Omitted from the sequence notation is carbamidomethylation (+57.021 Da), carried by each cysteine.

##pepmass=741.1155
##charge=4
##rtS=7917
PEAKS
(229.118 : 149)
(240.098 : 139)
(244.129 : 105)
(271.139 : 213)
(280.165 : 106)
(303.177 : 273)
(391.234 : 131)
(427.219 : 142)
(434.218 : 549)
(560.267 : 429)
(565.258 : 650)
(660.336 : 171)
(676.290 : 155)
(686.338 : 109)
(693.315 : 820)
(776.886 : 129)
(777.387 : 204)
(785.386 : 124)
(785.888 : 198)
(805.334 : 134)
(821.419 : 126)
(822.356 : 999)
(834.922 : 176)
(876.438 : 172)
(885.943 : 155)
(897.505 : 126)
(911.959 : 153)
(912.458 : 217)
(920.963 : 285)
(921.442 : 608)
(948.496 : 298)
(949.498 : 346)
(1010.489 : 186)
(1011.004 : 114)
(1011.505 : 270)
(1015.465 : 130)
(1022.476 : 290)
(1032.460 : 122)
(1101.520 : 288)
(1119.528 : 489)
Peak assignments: no ion series assigned
Likeliest peptide: no reliable match
Observed mass: 2960.433 Da

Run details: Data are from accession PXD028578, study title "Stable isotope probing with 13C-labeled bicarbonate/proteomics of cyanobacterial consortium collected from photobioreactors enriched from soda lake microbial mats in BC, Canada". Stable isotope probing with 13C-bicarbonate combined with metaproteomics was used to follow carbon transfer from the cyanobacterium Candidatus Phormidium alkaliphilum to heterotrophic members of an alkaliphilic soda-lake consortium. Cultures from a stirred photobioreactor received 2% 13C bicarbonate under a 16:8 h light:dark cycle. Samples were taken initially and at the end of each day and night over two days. Proteins were proteolysed with trypsin. MS2 spectra: HCD, acquired on Q Exactive.